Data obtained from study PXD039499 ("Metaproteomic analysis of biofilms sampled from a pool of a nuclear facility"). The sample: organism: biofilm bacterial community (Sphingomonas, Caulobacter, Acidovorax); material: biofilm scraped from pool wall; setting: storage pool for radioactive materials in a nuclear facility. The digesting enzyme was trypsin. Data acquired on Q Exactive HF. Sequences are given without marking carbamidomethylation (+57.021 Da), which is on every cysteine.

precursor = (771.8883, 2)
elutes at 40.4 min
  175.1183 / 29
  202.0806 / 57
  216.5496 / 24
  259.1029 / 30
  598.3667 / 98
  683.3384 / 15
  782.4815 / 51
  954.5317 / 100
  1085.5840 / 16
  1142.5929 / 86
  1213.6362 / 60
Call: NSGAAGMGDALPAGVVR (99%)
PTMs: none; Chemical formula: C63H107N21O22S; Calculated monoisotopic mass: 1541.7620 Da; Mass error: +0.0 ppm; Intensity explained: 93%; Bond coverage: 9 of 16; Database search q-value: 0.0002
Fragment annotation: y1 (175.1183), y6 (598.3667), y8 (782.4815), y10 (954.5317), y11 (1085.5840), y12 (1142.5929), y13 (1213.6362), b2 (202.0806), b3 (259.1029)